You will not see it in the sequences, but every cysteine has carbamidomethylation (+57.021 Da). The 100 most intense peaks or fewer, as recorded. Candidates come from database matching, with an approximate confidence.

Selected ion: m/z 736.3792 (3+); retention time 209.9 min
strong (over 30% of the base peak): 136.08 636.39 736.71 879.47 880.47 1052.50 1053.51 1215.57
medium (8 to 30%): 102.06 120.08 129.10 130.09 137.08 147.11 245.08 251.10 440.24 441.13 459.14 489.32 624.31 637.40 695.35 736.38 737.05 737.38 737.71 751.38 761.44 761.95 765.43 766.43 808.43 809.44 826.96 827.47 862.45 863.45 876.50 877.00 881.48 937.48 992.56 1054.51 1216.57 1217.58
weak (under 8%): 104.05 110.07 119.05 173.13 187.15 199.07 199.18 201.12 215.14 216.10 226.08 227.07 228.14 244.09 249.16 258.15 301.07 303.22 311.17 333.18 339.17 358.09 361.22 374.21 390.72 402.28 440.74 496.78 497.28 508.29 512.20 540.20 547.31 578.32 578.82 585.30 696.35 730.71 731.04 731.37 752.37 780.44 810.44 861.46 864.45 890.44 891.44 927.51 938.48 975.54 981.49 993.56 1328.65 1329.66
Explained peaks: imm. E at 102.06; imm. F at 120.08; y1-H2O at 129.10; y1-NH3 at 130.09; imm. Y at 136.08; imm. Y iso1 at 137.08; y1 at 147.11; internal NE-CO at 216.10; b2 at 226.08; internal ED-H2O at 227.07; internal NL at 228.14; internal NE at 244.09; internal ED at 245.08; y2 at 303.22; a3 at 311.17; b3 at 339.17; y6-H2O^2+ at 374.21; y3 at 402.28; y7^2+ at 440.24; y7^2+ iso1 at 440.74; y4 at 489.32; y8^2+ at 496.78; y8^2+ iso1 at 497.28; y9^2+ at 578.32; y9^2+ iso1 at 578.82; b5 at 624.31; y5 at 636.39; b6 at 695.35; b6 iso1 at 696.35; p-NH3^3+ at 730.71; p-NH3^3+ iso1 at 731.04; p-NH3^3+ iso2 at 731.37; p^3+ at 736.38; p^3+ iso1 at 736.71; p^3+ iso2 at 737.05; p^3+ iso3 at 737.38; y6 at 765.43; y6 iso1 at 766.43; a7 at 780.44; b7 at 808.43; b7 iso1 at 809.44; b7 iso2 at 810.44; y7-H2O at 861.46; y7-NH3 at 862.45; y7-NH3 iso1 at 863.45; y7-NH3 iso2 at 864.45; y7 at 879.47; y7 iso1 at 880.47; y7 iso2 at 881.48; b8 at 937.48; b8 iso1 at 938.48; y8 at 992.56; y8 iso1 at 993.56; b9 at 1052.50; b9 iso1 at 1053.51; b9 iso2 at 1054.51; b10 at 1215.57; b10 iso1 at 1216.57; b10 iso2 at 1217.58; b11 at 1328.65; b11 iso1 at 1329.66
Candidates, best first: {"[-17.0265]-QNLERAIEDYINEFSVRK": "99%"}
Mods: cyclisation to pyroglutamate on the N-terminus | Chemical formula: C97H151N27O32 | Calculated monoisotopic mass: 2206.1018 Da | Intensity explained: 76% | Cleavages seen: 15 of 17 | Organism: Homo sapiens | Observed mass: 2206.116 Da | Order taken from the database: Q1-N2, E4-R5

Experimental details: The sample material stems from Homo sapiens. Experimental condition: method: Q Exactive, LC-MS/MS. The protease used was trypsin. The spectra were recorded with HCD fragmentation.